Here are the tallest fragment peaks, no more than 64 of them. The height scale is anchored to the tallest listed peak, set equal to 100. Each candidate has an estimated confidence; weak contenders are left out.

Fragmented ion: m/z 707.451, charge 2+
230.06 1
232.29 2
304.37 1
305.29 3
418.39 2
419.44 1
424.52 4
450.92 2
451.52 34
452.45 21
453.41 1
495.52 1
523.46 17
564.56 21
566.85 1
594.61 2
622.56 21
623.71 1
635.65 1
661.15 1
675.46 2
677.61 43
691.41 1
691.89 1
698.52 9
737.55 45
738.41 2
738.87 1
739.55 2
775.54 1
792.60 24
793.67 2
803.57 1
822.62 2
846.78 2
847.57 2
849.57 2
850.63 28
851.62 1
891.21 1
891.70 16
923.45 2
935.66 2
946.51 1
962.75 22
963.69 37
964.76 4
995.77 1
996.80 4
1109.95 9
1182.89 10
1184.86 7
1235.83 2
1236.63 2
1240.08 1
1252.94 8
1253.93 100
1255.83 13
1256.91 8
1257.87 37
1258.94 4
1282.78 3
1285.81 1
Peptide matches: {"(+304.21)-FAVDIIK(+304.21)": "confident, 99%"}
Modified residues: a TMTpro tag on the N-terminus and a TMTpro tag on K7 | Matched intensity: 59% | Bond coverage: 6 of 6 | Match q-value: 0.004 | Organism: Mus musculus | Order not shown by the fragments: none
What each peak is:
230.06 1 none
232.29 2 none
304.37 1 none
305.29 3 none
418.39 2 none
419.44 1 none
424.52 4 a1
450.92 2 none
451.52 34 y1
452.45 21 b1
453.41 1 b1 M+1
495.52 1 none
523.46 17 b2
564.56 21 y2
566.85 1 none
594.61 2 a3
622.56 21 b3
623.71 1 b3 M+1
635.65 1 none
661.15 1 none
675.46 2 none
677.61 43 y3
691.41 1 none
691.89 1 none
698.52 9 parent-18^2
737.55 45 b4
738.41 2 b4 M+1
738.87 1 none
739.55 2 none
775.54 1 none
792.60 24 y4
793.67 2 y4 M+1
803.57 1 none
822.62 2 none
846.78 2 none
847.57 2 none
849.57 2 none
850.63 28 b5
851.62 1 b5 M+1
891.21 1 none
891.70 16 y5
923.45 2 none
935.66 2 none
946.51 1 none
962.75 22 y6
963.69 37 b6
964.76 4 b6 M+1
995.77 1 none
996.80 4 none
1109.95 9 none
1182.89 10 none
1184.86 7 none
1235.83 2 none
1236.63 2 none
1240.08 1 none
1252.94 8 none
1253.93 100 none
1255.83 13 none
1256.91 8 none
1257.87 37 none
1258.94 4 none
1282.78 3 none
1285.81 1 none

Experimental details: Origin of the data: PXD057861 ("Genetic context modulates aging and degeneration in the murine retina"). Organism(s): Mus musculus. Half retinas extracted in methanol:acetonitrile:water, protein pellets resolubilized, reduced, alkylated, trypsin digested, C18 cleaned, TMTpro 16-plex labelled with pooled carrier; nanoLC 180 min on Orbitrap Eclipse with FAIMS, SPS MS3 real-time search, positive mode. Peptides were produced with trypsin as the protease. Instrument and fragmentation method: Orbitrap Eclipse, CID. Expect fragment mass errors of up to 0.5 m/z.